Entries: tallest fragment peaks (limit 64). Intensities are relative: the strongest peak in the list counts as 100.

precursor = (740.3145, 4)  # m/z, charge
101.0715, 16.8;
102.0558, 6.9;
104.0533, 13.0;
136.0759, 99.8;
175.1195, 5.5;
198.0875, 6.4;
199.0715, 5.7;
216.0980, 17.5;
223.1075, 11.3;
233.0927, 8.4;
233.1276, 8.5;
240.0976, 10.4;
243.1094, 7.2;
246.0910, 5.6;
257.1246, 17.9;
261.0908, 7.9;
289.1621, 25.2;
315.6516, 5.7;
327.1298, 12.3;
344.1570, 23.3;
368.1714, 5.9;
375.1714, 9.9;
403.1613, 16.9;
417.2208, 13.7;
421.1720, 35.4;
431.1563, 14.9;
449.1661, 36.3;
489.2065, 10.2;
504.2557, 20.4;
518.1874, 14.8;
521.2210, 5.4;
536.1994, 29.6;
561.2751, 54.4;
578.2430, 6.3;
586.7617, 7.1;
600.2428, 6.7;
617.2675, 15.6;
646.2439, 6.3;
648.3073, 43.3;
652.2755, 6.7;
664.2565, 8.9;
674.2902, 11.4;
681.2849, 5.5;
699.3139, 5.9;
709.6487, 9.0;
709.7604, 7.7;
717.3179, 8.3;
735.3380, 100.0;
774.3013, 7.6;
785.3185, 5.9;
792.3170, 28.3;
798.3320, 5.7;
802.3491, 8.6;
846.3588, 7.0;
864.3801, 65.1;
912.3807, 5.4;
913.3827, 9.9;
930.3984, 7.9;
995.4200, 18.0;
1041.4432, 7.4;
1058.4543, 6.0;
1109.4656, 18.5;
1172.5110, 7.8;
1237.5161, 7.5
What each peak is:
175.1195	y1 +R
289.1621	y3 +GG
417.2208	y4 +Q
504.2557	y5 +S
561.2751	y6 +G
648.3073	y7 +S
735.3380	y8 +S
368.1714	y8++
864.3801	y9 +E
995.4200	y10 +M
1109.4656	y11 +N
1237.5161	y12 +Q
199.0715	b2 +[Gln->pyro-Glu]-QS
449.1661	b4 +SY
536.1994	b5 +S
664.2565	b6 +Q
792.3170	b7 +Q
315.6516	y7-H2O++
489.2065	y10-H2O++
674.2902	y13-H2O++
431.1563	b4-H2O
518.1874	b5-H2O
646.2439	b6-H2O
774.3013	b7-H2O
421.1720	a4
198.0875	int(SQ-H2O)
216.0980	int(SQ)
243.1094	int(NQ)
246.0910	int(NM)
257.1246	int(QQ)
261.0908	int(ME)
344.1570	int(SQQ)
617.2675	int(PYNNQ)
101.0715	imm(Q)
102.0558	imm(E)
104.0533	imm(M)
136.0759	imm(Y)
Match: [Gln->pyro-Glu]-QSSYSQQPYNNQGQQQNMESSGSQGGR
Confidence: high, 99%
Modified residues: cyclisation to pyroglutamate on the N-terminus; Molecular formula: C117H176N40O49S; Error: +2.0 ppm; Observed mass: 2957.229 Da

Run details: In terms of species, the sample is from Homo sapiens. Sample conditions: strain: HEK293T; medium: DMEM with 10% fetal calf serum and 2 mM glutamine; method: Q Exactive, HCD, label-free. The proteins had been digested by trypsin. Fragmented by HCD.